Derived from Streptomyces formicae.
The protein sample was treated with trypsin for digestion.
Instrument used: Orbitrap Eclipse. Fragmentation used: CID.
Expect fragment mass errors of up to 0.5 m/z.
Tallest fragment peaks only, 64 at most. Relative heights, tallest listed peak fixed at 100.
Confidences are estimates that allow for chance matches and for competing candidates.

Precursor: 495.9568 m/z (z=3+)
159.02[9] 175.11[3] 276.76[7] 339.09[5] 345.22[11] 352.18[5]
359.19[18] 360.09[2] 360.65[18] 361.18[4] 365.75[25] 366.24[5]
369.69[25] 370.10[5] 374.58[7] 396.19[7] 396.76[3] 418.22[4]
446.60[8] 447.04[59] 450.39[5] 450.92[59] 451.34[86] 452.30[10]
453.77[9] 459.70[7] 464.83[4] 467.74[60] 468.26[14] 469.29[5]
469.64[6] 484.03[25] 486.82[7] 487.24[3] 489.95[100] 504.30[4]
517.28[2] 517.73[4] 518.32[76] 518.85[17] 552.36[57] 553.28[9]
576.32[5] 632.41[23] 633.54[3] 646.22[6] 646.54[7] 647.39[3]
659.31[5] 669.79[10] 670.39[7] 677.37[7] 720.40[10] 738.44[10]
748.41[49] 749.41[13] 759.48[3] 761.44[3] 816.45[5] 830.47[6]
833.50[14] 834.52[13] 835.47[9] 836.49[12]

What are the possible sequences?
[+304.2071]-DGVTAWTK[+304.2071]
Confidence: 99%
Other contenders: none found

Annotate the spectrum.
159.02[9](immonium W) 175.11[3](none) 276.76[7](none) 339.09[5](none) 345.22[11](none) 352.18[5](none)
359.19[18](none) 360.09[2](none) 360.65[18](none) 361.18[4](none) 365.75[25](b5-H2O++) 366.24[5](none)
369.69[25](y3++) 370.10[5](none) 374.58[7](none) 396.19[7](none) 396.76[3](none) 418.22[4](none)
446.60[8](none) 447.04[59](none) 450.39[5](none) 450.92[59](none) 451.34[86](y1+) 452.30[10](y1+ isotope)
453.77[9](none) 459.70[7](none) 464.83[4](none) 467.74[60](b6++) 468.26[14](none) 469.29[5](none)
469.64[6](none) 484.03[25](none) 486.82[7](none) 487.24[3](none) 489.95[100](prec-H2O+++) 504.30[4](none)
517.28[2](none) 517.73[4](none) 518.32[76](b7++) 518.85[17](none) 552.36[57](y2+) 553.28[9](y2+ isotope)
576.32[5](b3+) 632.41[23](none) 633.54[3](none) 646.22[6](none) 646.54[7](none) 647.39[3](none)
659.31[5](none) 669.79[10](none) 670.39[7](none) 677.37[7](b4+) 720.40[10](y3-H2O+) 738.44[10](y3+)
748.41[49](b5+) 749.41[13](b5+ isotope) 759.48[3](none) 761.44[3](none) 816.45[5](none) 830.47[6](none)
833.50[14](none) 834.52[13](none) 835.47[9](none) 836.49[12](none)

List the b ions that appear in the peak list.
b3, b4, b5, b6 and b7.

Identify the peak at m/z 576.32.
m/z 576.32, ion b3+, the first 3 residues (DGV), charge 1+.

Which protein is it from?
Putative secreted protease (KY5_3060c, A0A291Q939), residues 245 to 252.